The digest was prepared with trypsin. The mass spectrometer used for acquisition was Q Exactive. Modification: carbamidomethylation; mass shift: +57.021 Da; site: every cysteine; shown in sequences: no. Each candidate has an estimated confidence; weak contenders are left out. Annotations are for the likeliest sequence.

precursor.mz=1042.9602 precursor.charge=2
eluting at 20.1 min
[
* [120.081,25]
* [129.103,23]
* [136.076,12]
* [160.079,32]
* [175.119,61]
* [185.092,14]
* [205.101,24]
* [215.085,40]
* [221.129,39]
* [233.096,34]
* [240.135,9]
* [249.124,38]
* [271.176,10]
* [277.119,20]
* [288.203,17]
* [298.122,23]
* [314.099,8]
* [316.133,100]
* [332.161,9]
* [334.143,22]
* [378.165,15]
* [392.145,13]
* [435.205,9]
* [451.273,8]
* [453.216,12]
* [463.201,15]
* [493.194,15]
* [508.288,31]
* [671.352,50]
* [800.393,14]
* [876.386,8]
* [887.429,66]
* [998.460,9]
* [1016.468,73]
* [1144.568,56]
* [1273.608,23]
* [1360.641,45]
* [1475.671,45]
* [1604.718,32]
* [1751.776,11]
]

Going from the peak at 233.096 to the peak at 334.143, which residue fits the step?
They sit 101.047 apart, and that matches threonine (T) (residue mass 101.048).

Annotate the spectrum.
175.119: y1+
288.203: y2+
508.288: y4+
671.352: y5+
800.393: y6+
887.429: y7+
1016.468: y8+
1144.568: y9+
1273.608: y10+
1360.641: y11+
1475.671: y12+
1604.718: y13+
1751.776: y14+
876.386: y14++
233.096: b2+
334.143: b3+
271.176: y2-NH3+
998.460: y8-H2O+
215.085: b2-H2O+
316.133: b3-H2O+
463.201: b4-H2O+
205.101: a2+
221.129: internal TF-CO
249.124: internal TF
277.119: internal FE
378.165: internal TFE
392.145: internal FED
493.194: internal TFED
120.081: immonium F
136.076: immonium Y

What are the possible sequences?
1. MTTFEDSEKESEYGYIR	0.99

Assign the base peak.
Assignment for m/z 316.133: b3-H2O+, i.e. the first 3 residues (MTT), charge 1+ after loss of water.